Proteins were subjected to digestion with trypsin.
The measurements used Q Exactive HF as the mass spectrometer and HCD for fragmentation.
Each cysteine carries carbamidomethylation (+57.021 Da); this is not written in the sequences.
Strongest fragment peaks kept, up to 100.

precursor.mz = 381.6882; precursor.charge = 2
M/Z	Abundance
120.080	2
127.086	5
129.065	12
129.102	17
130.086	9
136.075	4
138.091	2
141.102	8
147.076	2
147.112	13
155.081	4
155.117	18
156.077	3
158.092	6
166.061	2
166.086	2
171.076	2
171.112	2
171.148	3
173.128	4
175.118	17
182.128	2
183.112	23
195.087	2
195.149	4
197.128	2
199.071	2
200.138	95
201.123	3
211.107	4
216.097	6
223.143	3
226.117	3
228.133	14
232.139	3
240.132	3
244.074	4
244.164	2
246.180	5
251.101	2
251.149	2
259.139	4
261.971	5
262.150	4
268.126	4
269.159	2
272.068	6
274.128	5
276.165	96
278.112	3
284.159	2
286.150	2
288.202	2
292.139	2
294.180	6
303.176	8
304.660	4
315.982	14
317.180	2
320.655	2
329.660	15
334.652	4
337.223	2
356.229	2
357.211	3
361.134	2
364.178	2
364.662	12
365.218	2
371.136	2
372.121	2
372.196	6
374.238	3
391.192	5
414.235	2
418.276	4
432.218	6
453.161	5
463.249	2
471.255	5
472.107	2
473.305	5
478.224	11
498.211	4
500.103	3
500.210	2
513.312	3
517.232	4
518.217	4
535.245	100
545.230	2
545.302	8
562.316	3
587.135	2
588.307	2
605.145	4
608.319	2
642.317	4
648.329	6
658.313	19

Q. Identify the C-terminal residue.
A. The residue is arginine (R).

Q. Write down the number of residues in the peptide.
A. 7 residues long.

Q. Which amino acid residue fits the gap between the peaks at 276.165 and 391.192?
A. The gap comes to 115.027. The residue that fits is aspartate (D), residue mass 115.027.

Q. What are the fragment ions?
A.
175.118,y1
276.165,y2
391.192,y3
478.224,y4
535.245,y5
268.126,y5++
648.329,y6
228.133,b2
158.092,y1-NH3
259.139,y2-NH3
517.232,y5-H2O
518.217,y5-NH3
211.107,b2-NH3
200.138,a2
171.112,internal LG
361.134,internal GSDT

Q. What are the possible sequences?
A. NLGSDTR (confident, 99%)